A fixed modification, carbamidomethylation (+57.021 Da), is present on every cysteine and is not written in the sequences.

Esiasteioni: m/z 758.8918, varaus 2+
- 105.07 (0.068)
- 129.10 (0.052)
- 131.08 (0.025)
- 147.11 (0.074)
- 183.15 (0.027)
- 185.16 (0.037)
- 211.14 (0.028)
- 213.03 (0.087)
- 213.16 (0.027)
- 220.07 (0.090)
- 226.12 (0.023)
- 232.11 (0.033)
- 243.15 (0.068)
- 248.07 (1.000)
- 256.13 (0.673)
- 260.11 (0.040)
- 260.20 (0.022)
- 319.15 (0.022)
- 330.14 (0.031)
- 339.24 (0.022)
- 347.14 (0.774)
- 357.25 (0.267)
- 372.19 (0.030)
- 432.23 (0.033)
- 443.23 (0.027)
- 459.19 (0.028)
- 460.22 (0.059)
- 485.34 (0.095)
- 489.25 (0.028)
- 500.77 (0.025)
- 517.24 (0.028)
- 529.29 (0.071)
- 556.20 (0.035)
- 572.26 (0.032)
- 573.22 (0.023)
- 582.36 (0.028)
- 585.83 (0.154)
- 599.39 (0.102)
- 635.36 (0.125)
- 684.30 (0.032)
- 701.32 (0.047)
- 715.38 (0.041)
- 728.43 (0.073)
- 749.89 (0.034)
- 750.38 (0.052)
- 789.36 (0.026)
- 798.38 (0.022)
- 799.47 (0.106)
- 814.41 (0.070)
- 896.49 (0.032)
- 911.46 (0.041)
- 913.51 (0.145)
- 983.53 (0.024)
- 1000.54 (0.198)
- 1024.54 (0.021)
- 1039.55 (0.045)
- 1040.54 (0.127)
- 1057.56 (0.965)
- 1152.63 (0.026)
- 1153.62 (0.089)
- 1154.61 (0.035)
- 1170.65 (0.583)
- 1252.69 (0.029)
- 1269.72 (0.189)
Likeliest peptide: SCVLGSNAENKPIK
Confidence: 99%
Modifications: only the fixed ones | Molecular formula: C63H109N19O22S | Calculated mass: 1515.7715 Da | Error: -1.6 ppm | Share of listed intensity explained: 83% | Bond coverage: 13 of 13 | Order not shown by the fragments: none
Peak identities: 129.10 y1-H2O; 147.11 y1; 183.15 internal-PI-CO; 185.16 internal-VL-CO; 211.14 internal-PI; 213.16 internal-VL; 220.07 a2; 232.11 internal-CV-CO; 243.15 internal-NK; 248.07 b2; 260.11 internal-CV; 260.20 y2; 319.15 a3; 330.14 internal-GSNA; 339.24 y3-H2O; 347.14 b3; 357.25 y3; 372.19 internal-ENK; 432.23 a4; 443.23 internal-AENK; 460.22 b4; 485.34 y4; 489.25 a5; 500.77 y9(2+); 517.24 b5; 529.29 y10(2+); 572.26 b11-NH3(2+); 582.36 y5-NH3; 585.83 y11(2+); 599.39 y5; 635.36 y12(2+); 715.38 y13(2+); 728.43 y6; 749.89 precursor-H2O(2+); 750.38 precursor-NH3(2+); 789.36 b8; 799.47 y7; 896.49 y8-NH3; 913.51 y8; 1000.54 y9; 1039.55 y10-H2O; 1040.54 y10-NH3; 1057.56 y10; 1152.63 y11-H2O; 1153.62 y11-NH3; 1170.65 y11; 1252.69 y12-NH3; 1269.72 y12

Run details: Sample details: run type: standard. MS/MS fragmentation: HCD. No biological sample was used; the peptides were synthesised.